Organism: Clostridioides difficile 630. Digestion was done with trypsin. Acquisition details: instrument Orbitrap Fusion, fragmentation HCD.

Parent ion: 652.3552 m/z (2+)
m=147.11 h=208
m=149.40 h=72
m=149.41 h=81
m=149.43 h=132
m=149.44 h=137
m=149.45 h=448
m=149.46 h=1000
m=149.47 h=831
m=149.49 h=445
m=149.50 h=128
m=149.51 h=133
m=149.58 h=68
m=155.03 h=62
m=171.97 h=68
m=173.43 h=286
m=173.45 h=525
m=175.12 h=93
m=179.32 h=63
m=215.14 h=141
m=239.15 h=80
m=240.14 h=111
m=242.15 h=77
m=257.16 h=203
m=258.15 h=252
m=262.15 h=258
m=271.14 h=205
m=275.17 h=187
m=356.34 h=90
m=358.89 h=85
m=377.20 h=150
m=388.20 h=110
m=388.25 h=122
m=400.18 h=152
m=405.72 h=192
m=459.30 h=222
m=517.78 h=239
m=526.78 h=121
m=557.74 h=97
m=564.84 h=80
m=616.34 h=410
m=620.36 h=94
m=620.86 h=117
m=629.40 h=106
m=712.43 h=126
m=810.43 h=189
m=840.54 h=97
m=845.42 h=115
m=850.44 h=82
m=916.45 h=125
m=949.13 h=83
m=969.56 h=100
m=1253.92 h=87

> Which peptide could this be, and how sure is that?
1. AAQEKM[Oxidation]GIALQK, confident, 99%

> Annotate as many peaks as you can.
y1 147.11, y2-H2O 257.16, y2-NH3 258.15, b3 271.14, y2 275.17, y3 388.25, b4 400.18, y4 459.30, precursor-CH4SO(2+) 620.36, precursor-CH4SO(2+) isotope 620.86, y6 629.40, y7-CH4SO 712.43, b8 845.42, b9 916.45

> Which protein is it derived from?
Elongation factor G (fusA, Q18CF4), residues 416 to 427.

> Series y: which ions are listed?
y1, y2, y3, y4 and y6.

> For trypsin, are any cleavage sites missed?
The missed-cleavage count is 1, with no cut after K5.